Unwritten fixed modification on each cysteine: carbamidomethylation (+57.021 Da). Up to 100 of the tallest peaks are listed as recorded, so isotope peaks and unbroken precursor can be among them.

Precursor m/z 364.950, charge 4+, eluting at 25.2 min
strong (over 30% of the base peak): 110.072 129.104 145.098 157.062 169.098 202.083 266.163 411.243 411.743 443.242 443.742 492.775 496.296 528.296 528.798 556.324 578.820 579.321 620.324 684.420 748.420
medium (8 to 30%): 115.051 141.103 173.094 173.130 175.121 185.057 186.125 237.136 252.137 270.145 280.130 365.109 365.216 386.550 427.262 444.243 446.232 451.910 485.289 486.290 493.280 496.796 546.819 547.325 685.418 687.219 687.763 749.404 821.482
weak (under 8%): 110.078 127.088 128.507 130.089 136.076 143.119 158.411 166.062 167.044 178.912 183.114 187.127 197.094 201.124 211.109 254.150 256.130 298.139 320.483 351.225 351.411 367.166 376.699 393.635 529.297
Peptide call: SNVTAVHKANIM[Oxidation]R, 99%
Modified residues: oxidation on M12 | Intensity explained: 64% | Cleavages seen: 8 of 12 | Protein match: Isocitrate dehydrogenase [NAD] subunit alpha, mitochondrial (IDH3A, P50213) | Location: 193-205 | Species: Homo sapiens
Fragment assignments: 110.07: H immonium; 175.12: y1; 185.06: b2-NH3; 202.08: b2; 411.24: y7-CH4SO++; 411.74: y7-CH4SO++ 13C; 443.24: y7++; 443.74: y7++ 13C; 444.24: y7++ 13C2; 485.29: y4-CH4SO; 492.78: y8++; 493.28: y8++ 13C; 496.30: y9-CH4SO++; 496.80: y9-CH4SO++ 13C; 528.30: y9++; 528.80: y9++ 13C; 529.30: y9++ 13C2; 546.82: y10-CH4SO++; 547.33: y10-CH4SO++ 13C; 556.32: y5-CH4SO; 578.82: y10++; 579.32: y10++ 13C; 620.32: y5; 684.42: y6-CH4SO; 685.42: y6-CH4SO 13C; 748.42: y6; 821.48: y7-CH4SO

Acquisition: Sampled organism(s): Homo sapiens. Peptides were generated by digestion with trypsin. Note that fragmentation was by HCD.